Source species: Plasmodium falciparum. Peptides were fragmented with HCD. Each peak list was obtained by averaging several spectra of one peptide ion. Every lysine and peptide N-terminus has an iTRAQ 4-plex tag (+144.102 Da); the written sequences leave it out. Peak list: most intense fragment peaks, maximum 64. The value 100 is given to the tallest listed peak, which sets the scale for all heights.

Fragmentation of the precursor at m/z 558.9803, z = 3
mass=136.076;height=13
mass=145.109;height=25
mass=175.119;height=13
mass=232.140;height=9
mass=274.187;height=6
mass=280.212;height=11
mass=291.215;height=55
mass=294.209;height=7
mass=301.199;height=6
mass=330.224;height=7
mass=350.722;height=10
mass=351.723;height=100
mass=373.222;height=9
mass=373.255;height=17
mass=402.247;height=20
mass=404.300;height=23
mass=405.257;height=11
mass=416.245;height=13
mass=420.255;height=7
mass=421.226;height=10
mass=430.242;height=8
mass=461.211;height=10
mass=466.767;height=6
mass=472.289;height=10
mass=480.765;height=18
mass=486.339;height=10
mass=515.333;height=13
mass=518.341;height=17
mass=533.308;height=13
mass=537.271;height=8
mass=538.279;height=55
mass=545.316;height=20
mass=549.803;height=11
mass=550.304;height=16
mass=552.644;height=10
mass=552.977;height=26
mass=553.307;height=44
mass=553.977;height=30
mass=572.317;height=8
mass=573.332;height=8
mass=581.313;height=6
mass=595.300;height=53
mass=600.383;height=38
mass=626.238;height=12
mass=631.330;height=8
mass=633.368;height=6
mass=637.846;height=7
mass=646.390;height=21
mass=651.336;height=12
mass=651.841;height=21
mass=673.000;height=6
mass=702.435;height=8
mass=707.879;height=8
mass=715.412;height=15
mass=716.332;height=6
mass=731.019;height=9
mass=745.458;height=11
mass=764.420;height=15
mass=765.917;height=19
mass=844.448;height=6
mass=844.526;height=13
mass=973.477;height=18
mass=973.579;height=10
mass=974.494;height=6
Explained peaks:
y1 175.119
y2 274.187
y3 373.255
y4 486.339
y5 600.383
y6 715.412
y7 844.448
b3++ 294.209
b4 702.435
b4++ 351.723
b5++ 416.245
b6++ 480.765
b7++ 538.279
b8++ 595.300
b9++ 651.841
precursor-H2O+++ 552.977
precursor-NH3+++ 553.307
tag ion 145.109
Ranked matches:
1. GKIDEEDNIVVR	0.99
Modified residues: only the fixed ones
Elemental formula: C66[13C]6H123N19[15N]2O24
Calculated mass: 1673.9192 Da
Matched intensity: 45%
Bond coverage: 9 of 11
Protein match: Potassium channel K1 (K1, Q8I5E6)
Residues: 440-451
Species: Plasmodium falciparum
Order not shown by the fragments: G1-I3